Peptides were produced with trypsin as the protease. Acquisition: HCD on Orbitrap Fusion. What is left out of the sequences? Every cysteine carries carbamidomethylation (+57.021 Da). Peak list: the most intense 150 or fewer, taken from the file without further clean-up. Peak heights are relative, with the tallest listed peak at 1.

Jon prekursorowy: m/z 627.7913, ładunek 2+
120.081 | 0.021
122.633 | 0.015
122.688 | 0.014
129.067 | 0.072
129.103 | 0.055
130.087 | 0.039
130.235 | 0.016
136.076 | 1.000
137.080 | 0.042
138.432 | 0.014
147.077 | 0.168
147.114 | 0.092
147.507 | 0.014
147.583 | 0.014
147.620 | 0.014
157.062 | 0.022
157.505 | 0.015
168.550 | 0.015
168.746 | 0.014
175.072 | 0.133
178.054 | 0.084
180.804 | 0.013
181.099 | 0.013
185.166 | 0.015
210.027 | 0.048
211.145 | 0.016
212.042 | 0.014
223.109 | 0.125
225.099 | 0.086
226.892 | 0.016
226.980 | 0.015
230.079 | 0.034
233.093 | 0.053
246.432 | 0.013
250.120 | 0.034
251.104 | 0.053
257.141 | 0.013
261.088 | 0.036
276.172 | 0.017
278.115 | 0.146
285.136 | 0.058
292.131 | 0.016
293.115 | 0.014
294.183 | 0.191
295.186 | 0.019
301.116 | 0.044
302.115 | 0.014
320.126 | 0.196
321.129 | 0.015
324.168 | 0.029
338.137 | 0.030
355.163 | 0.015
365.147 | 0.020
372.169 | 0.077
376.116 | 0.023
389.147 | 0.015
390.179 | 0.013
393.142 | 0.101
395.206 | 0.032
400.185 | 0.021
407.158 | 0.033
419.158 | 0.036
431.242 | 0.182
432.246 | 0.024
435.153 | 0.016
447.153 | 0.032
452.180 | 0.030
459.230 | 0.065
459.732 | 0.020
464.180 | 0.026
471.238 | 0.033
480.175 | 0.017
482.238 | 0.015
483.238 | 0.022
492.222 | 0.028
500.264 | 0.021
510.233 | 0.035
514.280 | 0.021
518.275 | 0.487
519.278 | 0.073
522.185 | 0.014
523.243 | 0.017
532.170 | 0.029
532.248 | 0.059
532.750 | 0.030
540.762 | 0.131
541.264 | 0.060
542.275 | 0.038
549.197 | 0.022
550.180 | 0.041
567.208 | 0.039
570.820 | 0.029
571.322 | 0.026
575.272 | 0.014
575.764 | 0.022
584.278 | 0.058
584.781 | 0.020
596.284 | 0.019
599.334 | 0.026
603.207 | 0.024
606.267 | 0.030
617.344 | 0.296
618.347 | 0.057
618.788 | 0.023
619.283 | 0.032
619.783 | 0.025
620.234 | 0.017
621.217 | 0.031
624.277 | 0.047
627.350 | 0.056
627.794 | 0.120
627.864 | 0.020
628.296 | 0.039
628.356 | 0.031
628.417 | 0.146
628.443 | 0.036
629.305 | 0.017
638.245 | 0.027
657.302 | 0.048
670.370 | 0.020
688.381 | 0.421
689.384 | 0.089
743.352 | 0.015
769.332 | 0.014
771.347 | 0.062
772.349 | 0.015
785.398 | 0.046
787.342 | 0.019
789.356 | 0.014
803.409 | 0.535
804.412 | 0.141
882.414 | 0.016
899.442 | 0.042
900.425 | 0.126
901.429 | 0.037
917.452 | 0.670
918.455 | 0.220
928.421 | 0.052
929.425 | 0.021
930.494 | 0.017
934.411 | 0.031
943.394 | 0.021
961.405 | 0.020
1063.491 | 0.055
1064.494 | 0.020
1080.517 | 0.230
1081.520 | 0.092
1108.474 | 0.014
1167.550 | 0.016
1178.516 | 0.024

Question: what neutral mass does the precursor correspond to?
Subtract 1.00728 from the m/z and multiply the result by 2: 1253.568 Da.

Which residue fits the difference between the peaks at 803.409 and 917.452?
It works out to 114.043, which fits asparagine (N) (residue mass 114.043).

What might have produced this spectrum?
SSYNDAVSHFK - 0.99

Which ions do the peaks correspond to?
147.114 [y1 +K], 294.183 [y2 +F], 431.242 [y3 +H], 518.275 [y4 +S], 617.344 [y5 +V], 688.381 [y6 +A], 803.409 [y7 +D], 917.452 [y8 +N], 459.230 [y8^2+], 1080.517 [y9 +Y], 540.762 [y9^2+], 1167.550 [y10 +S], 584.278 [y10^2+], 175.072 [b2 +SS], 338.137 [b3 +Y], 452.180 [b4 +N], 567.208 [b5 +D], 638.245 [b6 +A], 961.405 [b9 +VSH], 1108.474 [b10 +F], 129.103 [y1-H2O], 130.087 [y1-NH3], 276.172 [y2-H2O], 500.264 [y4-H2O], 599.334 [y5-H2O], 670.370 [y6-H2O], 785.398 [y7-H2O], 899.442 [y8-H2O], 900.425 [y8-NH3], 1063.491 [y9-NH3], 532.248 [y9-NH3^2+], 575.272 [y10-H2O^2+], 575.764 [y10-NH3^2+], 157.062 [b2-H2O], 320.126 [b3-H2O], 435.153 [b4-NH3], 549.197 [b5-H2O], 550.180 [b5-NH3], 620.234 [b6-H2O], 621.217 [b6-NH3], 943.394 [b9-H2O], 147.077 [a2], 618.788 [p-H2O^2+], 619.283 [p-NH3^2+], 627.794 [p^2+], 223.109 [int SY-CO], 225.099 [int SH], 230.079 [int ND], 233.093 [int SY-H2O], 250.120 [int YN-CO], 251.104 [int SY], 257.141 [int HF-CO], 278.115 [int YN], 285.136 [int HF], 301.116 [int NDA], 324.168 [int VSH], 365.147 [int SYN], 372.169 [int SHF], 393.142 [int YND], 395.206 [int AVSH], 400.185 [int NDAV], 464.180 [int YNDA], 471.238 [int VSHF], 480.175 [int SYND], 120.081 [Imm-F], 136.076 [Imm-Y], 137.080 [Imm-Y isotope], 295.186 [y2 isotope], 321.129 [b3-H2O isotope], 432.246 [y3 isotope], 459.732 [y8^2+ isotope], 519.278 [y4 isotope], 532.750 [y9-NH3^2+ isotope], 541.264 [y9^2+ isotope], 584.781 [y10^2+ isotope], 618.347 [y5 isotope], 619.783 [p-NH3^2+ isotope], 628.296 [p^2+ isotope], 689.384 [y6 isotope], 804.412 [y7 isotope], 901.429 [y8-NH3 isotope], 918.455 [y8 isotope], 1064.494 [y9-NH3 isotope], 1081.520 [y9 isotope]

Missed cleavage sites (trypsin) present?
No missed sites.

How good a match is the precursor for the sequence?
With a calculated m/z of 627.7911, the error comes to +0.3 ppm.

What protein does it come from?
Uncharacterized protein (KsCSTR_12150, Q1PYA1, Kuenenia stuttgartiensis), residues 151 to 161; the same sequence is also encoded elsewhere (other genes: 1).

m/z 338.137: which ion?
At m/z 338.137 the ion is b3, which denotes the first 3 residues (SSY), charge 1+.